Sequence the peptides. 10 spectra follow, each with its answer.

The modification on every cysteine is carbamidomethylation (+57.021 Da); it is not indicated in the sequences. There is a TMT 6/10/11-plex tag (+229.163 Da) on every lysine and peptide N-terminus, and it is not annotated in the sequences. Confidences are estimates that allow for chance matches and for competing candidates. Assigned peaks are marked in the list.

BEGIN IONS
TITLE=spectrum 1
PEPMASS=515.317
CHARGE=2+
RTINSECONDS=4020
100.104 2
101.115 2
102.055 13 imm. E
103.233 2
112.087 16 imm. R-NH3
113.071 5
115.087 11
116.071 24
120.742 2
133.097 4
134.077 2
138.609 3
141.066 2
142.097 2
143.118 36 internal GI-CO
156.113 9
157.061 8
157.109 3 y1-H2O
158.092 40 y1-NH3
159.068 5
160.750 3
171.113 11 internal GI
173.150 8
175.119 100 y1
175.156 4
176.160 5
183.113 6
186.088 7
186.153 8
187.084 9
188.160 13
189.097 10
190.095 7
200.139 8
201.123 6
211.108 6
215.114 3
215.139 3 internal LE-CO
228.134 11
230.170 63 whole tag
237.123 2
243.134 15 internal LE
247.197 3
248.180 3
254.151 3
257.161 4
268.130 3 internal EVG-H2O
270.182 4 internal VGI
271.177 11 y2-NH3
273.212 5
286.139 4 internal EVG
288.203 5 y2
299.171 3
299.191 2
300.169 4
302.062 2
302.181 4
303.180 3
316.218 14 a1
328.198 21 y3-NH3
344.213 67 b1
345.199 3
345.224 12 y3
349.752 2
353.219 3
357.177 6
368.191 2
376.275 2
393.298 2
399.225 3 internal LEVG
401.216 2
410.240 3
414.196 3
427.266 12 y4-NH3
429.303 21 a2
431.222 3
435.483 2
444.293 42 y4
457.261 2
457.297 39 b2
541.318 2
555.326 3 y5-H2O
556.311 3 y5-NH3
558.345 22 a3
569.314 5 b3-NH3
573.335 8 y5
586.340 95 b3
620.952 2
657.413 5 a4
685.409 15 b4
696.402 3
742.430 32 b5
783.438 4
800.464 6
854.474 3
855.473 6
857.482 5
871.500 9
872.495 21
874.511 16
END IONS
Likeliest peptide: NLEVGIR
Assignment confidence: very high
Competing matches: none in contention
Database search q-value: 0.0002
Protein's organism: Homo sapiens

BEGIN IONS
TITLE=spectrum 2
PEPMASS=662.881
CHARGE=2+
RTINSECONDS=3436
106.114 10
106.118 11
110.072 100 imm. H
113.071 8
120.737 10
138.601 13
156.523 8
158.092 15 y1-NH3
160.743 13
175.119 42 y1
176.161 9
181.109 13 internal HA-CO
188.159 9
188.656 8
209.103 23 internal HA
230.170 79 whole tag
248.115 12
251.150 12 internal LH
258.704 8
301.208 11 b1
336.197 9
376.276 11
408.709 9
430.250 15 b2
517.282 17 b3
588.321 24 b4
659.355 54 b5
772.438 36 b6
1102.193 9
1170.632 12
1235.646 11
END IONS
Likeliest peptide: AESAALHAGLR
Assignment confidence: very high
Competing matches: none in contention
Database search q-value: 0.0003
Protein's organism: Homo sapiens

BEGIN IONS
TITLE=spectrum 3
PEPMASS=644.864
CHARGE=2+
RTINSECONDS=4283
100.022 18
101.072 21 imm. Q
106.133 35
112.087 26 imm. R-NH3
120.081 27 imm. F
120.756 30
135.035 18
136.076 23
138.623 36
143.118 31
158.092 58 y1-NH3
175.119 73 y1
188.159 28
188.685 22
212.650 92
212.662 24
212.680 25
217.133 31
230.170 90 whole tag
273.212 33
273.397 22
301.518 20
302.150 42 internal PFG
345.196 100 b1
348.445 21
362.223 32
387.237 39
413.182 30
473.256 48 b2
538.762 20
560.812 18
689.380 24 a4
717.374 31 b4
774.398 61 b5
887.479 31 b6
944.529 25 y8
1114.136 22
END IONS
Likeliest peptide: DQPFGIQVR
Assignment confidence: very high
Competing matches: none in contention
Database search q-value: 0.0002
Protein's organism: Homo sapiens

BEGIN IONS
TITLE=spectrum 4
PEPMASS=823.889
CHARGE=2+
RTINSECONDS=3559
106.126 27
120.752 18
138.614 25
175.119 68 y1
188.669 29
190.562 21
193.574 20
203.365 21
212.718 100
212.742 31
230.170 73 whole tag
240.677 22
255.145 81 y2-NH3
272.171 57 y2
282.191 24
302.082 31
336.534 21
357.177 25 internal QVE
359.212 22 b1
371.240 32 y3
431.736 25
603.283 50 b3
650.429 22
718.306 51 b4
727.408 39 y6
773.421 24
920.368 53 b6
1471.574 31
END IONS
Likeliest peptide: EEDDSDQVEVPR
Assignment confidence: very high
Competing matches: none in contention
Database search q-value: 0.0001
Protein's organism: Homo sapiens

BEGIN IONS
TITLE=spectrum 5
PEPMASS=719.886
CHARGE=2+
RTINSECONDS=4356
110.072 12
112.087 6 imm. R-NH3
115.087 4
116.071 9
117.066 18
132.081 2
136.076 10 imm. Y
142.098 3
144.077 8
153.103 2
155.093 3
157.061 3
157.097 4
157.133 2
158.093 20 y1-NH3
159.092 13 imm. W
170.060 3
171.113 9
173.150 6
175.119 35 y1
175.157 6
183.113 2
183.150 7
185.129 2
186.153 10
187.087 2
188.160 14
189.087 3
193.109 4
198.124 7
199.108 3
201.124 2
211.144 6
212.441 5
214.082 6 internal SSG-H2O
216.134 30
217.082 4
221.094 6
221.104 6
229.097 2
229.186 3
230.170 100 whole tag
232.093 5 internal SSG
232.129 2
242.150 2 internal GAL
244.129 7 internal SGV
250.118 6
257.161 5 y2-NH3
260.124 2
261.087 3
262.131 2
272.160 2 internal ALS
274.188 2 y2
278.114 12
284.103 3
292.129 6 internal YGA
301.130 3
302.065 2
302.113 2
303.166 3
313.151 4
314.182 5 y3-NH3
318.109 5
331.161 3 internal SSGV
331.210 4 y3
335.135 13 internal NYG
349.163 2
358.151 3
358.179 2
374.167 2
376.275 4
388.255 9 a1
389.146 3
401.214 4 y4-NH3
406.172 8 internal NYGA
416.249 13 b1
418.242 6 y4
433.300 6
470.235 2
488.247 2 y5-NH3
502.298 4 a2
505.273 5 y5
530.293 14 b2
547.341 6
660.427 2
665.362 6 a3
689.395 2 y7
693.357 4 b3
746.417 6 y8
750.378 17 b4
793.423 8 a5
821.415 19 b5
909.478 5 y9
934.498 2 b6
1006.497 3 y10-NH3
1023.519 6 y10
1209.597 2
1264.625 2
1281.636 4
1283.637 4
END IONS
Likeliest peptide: WNYGALSSGVR
Assignment confidence: very high
Competing matches: none in contention
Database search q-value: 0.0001

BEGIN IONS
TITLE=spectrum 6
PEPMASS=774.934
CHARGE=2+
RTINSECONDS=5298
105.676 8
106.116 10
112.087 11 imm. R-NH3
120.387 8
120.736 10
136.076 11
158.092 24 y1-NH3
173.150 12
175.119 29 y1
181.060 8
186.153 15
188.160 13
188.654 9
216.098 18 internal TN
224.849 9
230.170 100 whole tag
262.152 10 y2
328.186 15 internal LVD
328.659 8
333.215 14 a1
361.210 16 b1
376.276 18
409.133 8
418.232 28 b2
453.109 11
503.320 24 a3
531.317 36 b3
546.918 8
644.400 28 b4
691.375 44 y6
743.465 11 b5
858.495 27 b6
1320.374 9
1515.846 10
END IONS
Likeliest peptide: MGLLVDLTNTSR
Assignment confidence: very high
Competing matches: none in contention
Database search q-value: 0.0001
Protein's organism: Homo sapiens

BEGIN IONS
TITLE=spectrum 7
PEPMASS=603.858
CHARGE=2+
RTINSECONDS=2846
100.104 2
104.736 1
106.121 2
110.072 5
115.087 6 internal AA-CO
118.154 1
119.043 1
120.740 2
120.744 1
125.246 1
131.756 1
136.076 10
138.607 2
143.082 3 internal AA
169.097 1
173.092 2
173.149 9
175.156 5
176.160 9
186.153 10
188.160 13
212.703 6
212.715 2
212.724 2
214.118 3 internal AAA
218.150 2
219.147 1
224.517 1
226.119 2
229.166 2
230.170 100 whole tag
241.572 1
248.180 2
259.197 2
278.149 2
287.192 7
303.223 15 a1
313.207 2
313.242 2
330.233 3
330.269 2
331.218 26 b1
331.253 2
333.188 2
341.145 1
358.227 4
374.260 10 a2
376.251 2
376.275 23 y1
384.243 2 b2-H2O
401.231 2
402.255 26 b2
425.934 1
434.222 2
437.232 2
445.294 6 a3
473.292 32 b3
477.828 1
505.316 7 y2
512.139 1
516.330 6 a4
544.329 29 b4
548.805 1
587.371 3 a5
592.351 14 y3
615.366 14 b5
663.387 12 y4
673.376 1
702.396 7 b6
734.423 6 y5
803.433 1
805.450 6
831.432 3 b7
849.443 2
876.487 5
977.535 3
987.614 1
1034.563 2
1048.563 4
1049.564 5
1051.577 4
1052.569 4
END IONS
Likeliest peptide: TAAAASEK
Assignment confidence: very high
Competing matches: none in contention
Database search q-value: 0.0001
Protein's organism: Homo sapiens

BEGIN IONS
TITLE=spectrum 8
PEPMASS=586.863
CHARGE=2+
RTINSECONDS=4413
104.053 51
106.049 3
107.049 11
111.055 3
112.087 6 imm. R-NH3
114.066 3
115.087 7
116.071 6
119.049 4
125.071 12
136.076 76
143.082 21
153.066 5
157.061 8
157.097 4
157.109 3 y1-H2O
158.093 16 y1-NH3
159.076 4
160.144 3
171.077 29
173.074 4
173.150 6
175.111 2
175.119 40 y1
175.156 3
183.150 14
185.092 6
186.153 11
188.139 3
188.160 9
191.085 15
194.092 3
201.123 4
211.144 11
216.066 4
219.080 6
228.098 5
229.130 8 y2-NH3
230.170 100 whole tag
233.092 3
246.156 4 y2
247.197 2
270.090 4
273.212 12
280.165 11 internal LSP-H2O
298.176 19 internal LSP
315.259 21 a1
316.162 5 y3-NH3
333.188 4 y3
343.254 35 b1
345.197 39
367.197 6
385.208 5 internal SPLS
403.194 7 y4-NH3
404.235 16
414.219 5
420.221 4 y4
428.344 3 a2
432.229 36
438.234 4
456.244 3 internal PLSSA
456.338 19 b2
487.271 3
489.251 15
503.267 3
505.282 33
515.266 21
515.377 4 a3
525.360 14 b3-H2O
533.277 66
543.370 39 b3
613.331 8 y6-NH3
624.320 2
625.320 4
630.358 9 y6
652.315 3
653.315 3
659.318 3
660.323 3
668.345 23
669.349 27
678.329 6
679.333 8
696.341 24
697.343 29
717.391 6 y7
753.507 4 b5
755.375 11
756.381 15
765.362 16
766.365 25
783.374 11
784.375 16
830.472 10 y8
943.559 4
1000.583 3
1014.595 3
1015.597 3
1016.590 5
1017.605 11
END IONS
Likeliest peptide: LLSPLSSAR
Assignment confidence: very high
Competing matches: none in contention
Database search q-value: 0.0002
Protein's organism: Homo sapiens

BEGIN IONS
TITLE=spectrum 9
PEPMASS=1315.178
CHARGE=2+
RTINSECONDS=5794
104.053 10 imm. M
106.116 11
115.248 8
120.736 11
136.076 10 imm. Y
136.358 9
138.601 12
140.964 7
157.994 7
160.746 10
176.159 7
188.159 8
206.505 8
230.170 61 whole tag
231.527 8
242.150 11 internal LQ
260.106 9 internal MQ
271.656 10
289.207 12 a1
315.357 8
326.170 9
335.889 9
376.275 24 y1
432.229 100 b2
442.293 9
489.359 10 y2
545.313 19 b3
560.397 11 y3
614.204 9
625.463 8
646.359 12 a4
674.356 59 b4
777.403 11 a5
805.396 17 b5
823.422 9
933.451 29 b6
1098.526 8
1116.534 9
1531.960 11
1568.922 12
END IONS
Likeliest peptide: SDLEMQYETLQEELMALK
Assignment confidence: high
Competing matches: none in contention
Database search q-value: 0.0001
Protein's organism: Homo sapiens

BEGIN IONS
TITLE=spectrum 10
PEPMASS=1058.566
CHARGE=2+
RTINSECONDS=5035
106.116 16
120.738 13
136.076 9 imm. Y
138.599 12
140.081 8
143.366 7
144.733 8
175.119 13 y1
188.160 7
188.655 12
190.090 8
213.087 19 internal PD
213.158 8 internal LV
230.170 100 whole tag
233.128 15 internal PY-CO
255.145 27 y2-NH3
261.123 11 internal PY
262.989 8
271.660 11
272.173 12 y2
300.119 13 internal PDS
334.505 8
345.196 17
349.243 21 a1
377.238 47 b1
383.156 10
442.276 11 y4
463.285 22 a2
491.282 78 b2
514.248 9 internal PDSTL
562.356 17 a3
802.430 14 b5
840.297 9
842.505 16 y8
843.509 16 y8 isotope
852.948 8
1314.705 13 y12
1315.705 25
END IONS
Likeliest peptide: FNVPDPYPDSTLVGLPR
Assignment confidence: high
Competing matches: none in contention
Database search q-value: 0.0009
Protein's organism: Homo sapiens

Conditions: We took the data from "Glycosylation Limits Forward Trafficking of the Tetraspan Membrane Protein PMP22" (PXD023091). The material is from Homo sapiens. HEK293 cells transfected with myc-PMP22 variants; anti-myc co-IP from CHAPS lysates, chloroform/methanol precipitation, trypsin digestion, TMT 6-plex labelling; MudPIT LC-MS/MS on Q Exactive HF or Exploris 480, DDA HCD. Experimental condition: strain: HEK293; material: cell lysate; treatment: anti-myc co-immunoprecipitation (PMP22 bait); extract: anti-myc immunoprecipitate; method: TMT 6-plex, MudPIT LC-MS/MS. The proteins were cleaved with trypsin. Acquired with HCD fragmentation.